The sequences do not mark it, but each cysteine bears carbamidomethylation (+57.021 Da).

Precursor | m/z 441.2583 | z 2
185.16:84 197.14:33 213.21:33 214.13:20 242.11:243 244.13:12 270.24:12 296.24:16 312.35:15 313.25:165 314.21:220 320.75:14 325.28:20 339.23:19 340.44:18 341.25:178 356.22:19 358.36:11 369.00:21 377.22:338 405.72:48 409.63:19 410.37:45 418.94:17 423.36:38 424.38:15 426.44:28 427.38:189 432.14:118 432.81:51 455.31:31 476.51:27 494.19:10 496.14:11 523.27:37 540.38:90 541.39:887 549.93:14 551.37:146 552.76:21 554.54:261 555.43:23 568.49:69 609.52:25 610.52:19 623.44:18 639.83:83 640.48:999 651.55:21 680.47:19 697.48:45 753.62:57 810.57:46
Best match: AGIVNLER(+10)
Conf.: near certain
Runners-up: none found
Modifications: a heavy SILAC label on R8; Calculated monoisotopic mass: 880.5006 Da; Share of listed intensity explained: 74%; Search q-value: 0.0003; From protein: Formate--tetrahydrofolate ligase (fhs, A6QHR5); Organism: Staphylococcus aureus
Marked peaks: 185.16 -> y(1), 314.21 -> y(2), 427.38 -> y(3), 541.39 -> y(4), 640.48 -> y(5), 753.62 -> y(6), 377.22 -> y(6)²⁺, 810.57 -> y(7), 242.11 -> b(3), 341.25 -> b(4), 455.31 -> b(5), 568.49 -> b(6), 697.48 -> b(7), 410.37 -> y(3)-NH3, 523.27 -> y(4)-H2O, 551.37 -> b(6)-NH3, 432.14 -> precursor-H2O²⁺

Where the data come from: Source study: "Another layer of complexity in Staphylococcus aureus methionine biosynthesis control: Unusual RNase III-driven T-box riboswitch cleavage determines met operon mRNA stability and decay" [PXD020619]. Organism(s): Staphylococcus aureus subsp. aureus str. Newman. Enzyme: trypsin. Fragmentation was done with CID. Fragment m/z values are accurate only to about 0.5.